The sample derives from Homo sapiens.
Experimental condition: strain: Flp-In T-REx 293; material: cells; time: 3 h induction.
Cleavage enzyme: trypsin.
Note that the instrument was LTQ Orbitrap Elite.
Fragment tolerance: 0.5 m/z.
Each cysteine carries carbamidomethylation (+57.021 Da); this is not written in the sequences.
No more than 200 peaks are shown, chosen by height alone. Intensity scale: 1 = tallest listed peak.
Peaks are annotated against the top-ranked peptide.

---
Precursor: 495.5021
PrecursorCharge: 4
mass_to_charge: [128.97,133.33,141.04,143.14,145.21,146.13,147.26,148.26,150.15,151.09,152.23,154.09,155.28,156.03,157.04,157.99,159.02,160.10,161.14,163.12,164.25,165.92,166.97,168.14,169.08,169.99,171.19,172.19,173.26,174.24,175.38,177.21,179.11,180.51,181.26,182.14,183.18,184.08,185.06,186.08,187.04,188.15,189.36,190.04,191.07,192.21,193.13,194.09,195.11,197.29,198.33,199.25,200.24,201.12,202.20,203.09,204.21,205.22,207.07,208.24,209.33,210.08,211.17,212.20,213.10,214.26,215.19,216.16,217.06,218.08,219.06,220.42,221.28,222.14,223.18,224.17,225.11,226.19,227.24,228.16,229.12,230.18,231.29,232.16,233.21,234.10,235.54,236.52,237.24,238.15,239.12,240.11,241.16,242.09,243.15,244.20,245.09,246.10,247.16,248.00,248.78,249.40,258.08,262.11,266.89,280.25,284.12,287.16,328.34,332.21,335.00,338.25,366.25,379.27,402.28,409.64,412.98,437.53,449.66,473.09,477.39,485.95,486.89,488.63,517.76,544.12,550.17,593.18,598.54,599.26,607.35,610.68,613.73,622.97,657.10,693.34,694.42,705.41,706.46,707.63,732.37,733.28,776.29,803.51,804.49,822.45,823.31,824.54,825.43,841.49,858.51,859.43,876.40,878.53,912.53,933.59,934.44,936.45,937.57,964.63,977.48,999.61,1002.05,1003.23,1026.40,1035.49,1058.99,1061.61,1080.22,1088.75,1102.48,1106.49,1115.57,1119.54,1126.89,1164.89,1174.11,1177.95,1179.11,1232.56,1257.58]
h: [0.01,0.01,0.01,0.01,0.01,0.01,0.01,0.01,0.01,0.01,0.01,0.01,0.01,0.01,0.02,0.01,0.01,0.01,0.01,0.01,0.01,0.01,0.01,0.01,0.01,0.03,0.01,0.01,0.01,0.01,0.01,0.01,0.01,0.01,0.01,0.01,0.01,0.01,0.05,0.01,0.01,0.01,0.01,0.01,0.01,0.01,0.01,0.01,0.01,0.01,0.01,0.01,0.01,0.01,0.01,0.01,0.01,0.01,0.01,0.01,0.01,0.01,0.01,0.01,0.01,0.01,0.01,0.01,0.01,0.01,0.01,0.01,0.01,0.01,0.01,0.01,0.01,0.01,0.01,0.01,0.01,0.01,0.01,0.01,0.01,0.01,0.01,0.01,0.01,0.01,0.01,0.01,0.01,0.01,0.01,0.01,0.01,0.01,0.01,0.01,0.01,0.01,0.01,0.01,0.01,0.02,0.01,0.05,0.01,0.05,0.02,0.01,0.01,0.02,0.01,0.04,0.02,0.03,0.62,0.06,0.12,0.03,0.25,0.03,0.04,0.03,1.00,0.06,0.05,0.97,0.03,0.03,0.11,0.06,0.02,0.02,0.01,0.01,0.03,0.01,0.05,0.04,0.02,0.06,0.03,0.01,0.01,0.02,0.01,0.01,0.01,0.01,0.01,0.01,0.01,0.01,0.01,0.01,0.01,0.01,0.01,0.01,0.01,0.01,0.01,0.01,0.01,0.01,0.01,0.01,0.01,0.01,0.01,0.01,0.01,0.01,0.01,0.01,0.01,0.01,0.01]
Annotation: y11^2 610.68, y13^3 +PF 488.63, y14^3 +S 517.76, y15^3 +P 550.17, y16^3 +F 599.26, y17^3 +A 622.97, b2 +LA 185.06, b3 +F 332.21, b6 +PSP 613.73, b9^2 +FGH 477.39
Call: LAFPSPFGHLSEGFSHSR(+6) - 0.99
Theoretical neutral mass: 1977.9793 Da
Error: +0.0 ppm
Intensity explained: 55%
Backbone bonds with an ion: 8 of 17
Source protein: Sequestosome-1 (SQSTM1, Q13501)
Position in protein: 166-183
Measured neutral mass: 1977.979 Da
Order taken from the database: G8-H9, L10-R18